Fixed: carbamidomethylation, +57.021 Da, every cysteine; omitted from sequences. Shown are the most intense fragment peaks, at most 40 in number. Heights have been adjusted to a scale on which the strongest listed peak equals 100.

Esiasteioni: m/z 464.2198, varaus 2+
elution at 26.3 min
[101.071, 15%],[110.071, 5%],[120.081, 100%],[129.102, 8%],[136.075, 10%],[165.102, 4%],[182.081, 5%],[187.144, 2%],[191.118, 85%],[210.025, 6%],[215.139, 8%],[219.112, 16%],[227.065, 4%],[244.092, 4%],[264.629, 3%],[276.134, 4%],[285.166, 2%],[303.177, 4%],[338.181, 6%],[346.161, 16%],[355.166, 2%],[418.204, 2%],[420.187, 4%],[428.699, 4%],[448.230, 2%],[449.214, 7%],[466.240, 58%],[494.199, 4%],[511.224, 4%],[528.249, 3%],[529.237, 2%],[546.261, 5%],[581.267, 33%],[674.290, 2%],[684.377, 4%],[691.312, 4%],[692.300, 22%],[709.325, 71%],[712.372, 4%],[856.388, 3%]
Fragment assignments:
| m/z | ion |
|---|---|
| 182.08 | y1 |
| 338.18 | y2 |
| 466.24 | y3 |
| 581.27 | y4 |
| 709.33 | y5 |
| 355.17 | y5²⁺ |
| 856.39 | y6 |
| 428.70 | y6²⁺ |
| 219.11 | b2 |
| 448.23 | y3-H2O |
| 449.21 | y3-NH3 |
| 691.31 | y5-H2O |
| 692.30 | y5-NH3 |
| 346.16 | y5-H2O²⁺ |
| 420.19 | y6-NH3²⁺ |
| 191.12 | a2 |
| 244.09 | internal QD |
| 276.13 | internal FQ |
| 285.17 | internal QR |
| 528.25 | internal QDQR |
| 101.07 | imm(Q) |
| 120.08 | imm(F) |
| 136.08 | imm(Y) |
Call: AFQDQRY
Posterior probability: 0.99
Mods: none | Chemical formula: C41H58N12O13 | Bond coverage: 6 of 6 | From protein: Fascin (FSCN1, Q16658) | Position in protein: 180-186 | Precursor neutral mass: 926.425 Da | Order not shown by the fragments: none

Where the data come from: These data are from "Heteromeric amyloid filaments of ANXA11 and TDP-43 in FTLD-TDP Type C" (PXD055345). The sample was prepared from Homo sapiens. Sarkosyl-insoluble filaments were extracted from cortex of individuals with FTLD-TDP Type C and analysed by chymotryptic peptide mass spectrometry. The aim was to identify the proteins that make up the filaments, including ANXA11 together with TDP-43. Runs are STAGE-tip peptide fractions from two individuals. Sample conditions: material: prefrontal cortex, sarkosyl-insoluble filament extract; clinical group: FTLD-TDP type C; extract: sarkosyl-insoluble, chymotrypsin digest; fraction: 1. Digested with chymotrypsin. The instrument was Q Exactive Plus, and the fragmentation method was HCD.